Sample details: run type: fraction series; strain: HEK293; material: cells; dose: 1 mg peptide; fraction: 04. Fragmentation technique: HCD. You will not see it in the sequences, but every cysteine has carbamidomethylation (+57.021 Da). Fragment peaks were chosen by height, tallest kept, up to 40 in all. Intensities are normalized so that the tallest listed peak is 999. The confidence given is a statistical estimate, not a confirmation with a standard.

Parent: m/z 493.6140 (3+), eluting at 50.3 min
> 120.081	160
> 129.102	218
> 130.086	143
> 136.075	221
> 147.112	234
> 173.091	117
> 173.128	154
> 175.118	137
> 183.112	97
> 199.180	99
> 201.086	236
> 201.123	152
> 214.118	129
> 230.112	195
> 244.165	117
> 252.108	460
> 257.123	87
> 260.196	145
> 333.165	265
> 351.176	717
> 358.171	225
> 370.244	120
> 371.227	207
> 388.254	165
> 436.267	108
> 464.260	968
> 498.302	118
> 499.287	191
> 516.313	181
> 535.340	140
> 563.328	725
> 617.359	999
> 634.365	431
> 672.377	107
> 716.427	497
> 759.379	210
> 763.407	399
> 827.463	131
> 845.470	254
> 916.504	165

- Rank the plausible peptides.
  HNVLVAEVTQQLK
Reliability: very strong

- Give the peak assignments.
  y1-H2O 129.10 | y1-NH3 130.09 | y1 147.11 | internal-AE-CO 173.09 | internal-VT-CO 173.13 | internal-VT-H2O 183.11 | internal-AE 201.09 | internal-VT 201.12 | internal-NV 214.12 | internal-TQ 230.11 | b2 252.11 | internal-QQ 257.12 | y2 260.20 | b3-H2O 333.17 | b3 351.18 | internal-TQQ 358.17 | y3-H2O 370.24 | y3-NH3 371.23 | y3 388.25 | a4 436.27 | b4 464.26 | y4-H2O 498.30 | y4-NH3 499.29 | y4 516.31 | b5 563.33 | y5 617.36 | b6 634.37 | y6 716.43 | b7 763.41 | y7-H2O 827.46 | y7 845.47 | y8 916.50

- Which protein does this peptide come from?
  Cullin-3 (CUL3, Q13618), residues 719 to 731.

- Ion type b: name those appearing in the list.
  b2, b3, b4, b5, b6 and b7.

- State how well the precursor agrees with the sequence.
  We calculate m/z 493.6157, so the error is -3.4 ppm.